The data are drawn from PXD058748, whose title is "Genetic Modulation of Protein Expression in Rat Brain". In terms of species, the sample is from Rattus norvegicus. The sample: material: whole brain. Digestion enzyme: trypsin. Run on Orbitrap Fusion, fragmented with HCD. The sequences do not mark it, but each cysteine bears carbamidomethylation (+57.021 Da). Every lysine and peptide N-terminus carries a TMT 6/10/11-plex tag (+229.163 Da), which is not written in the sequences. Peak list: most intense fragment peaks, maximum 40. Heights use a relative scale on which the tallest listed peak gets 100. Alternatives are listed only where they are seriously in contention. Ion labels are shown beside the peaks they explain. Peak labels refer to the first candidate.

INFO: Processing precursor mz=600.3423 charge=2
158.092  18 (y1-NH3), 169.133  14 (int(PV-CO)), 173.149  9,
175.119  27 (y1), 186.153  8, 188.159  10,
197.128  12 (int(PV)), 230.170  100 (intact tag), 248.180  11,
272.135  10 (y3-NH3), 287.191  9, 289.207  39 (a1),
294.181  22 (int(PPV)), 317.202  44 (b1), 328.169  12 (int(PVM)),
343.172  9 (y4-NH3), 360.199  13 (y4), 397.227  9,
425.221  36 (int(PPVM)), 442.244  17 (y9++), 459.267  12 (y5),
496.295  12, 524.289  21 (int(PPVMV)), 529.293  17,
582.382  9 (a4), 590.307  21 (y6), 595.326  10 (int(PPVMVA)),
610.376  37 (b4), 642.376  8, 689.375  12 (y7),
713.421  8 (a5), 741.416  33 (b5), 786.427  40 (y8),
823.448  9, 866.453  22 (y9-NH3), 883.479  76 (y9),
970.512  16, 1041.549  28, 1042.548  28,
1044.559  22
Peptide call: SPPVMVAGGR (0.99)
Modifications: only the fixed ones; Elemental formula: C49[13C]4H91N14[15N]O14S; Matched intensity: 77%; Bond coverage: 7 of 9; Precursor neutral mass: 1198.670 Da; Order taken from the database: A7-G9